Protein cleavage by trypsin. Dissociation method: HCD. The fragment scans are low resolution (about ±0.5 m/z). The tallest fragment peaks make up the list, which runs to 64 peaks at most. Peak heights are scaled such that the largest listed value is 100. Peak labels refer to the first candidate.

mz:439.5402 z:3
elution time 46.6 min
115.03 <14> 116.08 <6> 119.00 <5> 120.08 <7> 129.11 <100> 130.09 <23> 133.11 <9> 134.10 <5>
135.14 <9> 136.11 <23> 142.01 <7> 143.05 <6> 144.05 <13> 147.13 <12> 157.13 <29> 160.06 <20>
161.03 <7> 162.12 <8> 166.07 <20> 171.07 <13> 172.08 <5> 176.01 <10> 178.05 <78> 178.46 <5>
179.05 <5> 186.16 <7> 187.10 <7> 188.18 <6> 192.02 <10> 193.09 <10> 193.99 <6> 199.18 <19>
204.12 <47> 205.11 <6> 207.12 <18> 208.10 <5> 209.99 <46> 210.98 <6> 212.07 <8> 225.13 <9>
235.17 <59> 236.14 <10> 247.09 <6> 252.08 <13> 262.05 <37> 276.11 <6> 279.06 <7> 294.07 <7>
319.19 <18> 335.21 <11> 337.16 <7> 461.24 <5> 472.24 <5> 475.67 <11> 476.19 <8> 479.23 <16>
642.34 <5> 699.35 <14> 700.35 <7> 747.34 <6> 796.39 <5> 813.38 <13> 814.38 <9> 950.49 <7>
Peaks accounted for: y1 at 147.13, y2 at 204.12, y7^2 at 252.08, b3^2 at 136.11, b5^2 at 193.09, y2-17 at 187.10, b11-18 at 796.39, a1 or y1-18 at 129.11
Best hit: RGGGGGSGGGNGGAGGGK (probable)
Calculated monoisotopic mass: 1315.5977 Da
Precursor error: +0.8 ppm
Bond coverage: 5 of 17
Observed mass: 1315.599 Da
Stretches of unproven order: R1-G3, G6-N11, G12-G16